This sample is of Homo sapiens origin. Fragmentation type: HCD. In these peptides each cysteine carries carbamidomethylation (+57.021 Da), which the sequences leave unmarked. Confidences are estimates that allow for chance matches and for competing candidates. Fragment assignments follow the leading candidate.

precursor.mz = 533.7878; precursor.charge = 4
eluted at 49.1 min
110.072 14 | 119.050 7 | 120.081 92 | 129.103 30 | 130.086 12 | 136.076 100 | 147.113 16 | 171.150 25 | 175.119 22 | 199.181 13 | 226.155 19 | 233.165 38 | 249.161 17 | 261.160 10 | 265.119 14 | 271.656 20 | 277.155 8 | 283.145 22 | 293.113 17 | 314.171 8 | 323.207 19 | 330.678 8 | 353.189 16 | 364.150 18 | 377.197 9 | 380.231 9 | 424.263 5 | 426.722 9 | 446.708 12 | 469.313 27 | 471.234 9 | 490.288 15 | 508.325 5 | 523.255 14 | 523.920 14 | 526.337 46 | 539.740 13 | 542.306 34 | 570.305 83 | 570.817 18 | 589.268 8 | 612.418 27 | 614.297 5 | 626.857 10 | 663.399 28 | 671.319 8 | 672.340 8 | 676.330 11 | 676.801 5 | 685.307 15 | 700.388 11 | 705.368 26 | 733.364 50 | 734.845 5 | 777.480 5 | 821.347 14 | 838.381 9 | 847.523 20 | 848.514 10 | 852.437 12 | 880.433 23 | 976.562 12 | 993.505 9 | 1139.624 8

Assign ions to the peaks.
| m/z | ion |
|---|---|
| 110.072 | immonium H |
| 120.081 | immonium F |
| 129.103 | y1-H2O+ |
| 130.086 | y1-NH3+ |
| 136.076 | immonium Y |
| 147.113 | y1+ |
| 226.155 | int PK |
| 233.165 | int FL-CO |
| 249.161 | int LY-CO |
| 261.160 | int FL |
| 265.119 | int YE-CO |
| 277.155 | int LY |
| 293.113 | int YE |
| 314.171 | int EAL |
| 323.207 | int PPK |
| 364.150 | int YEA |
| 380.231 | y7-NH3++ |
| 424.263 | y8++ |
| 469.313 | y4+ |
| 471.234 | b4+ |
| 526.337 | y5+ |
| 542.306 | a5+ |
| 570.305 | b5+ |
| 626.857 | y11++ |
| 663.399 | y6+ |
| 700.388 | y12++ |
| 705.368 | a6+ |
| 733.364 | b6+ |
| 847.523 | y8+ |
| 852.437 | a7+ |
| 880.433 | b7+ |
| 976.562 | y9+ |
| 993.505 | b8+ |
| 1139.624 | y10+ |

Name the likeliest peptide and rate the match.
[Carbamyl]-VRDGVYFLYEALHGPPKK
Match probability: 99%
Also possible: none found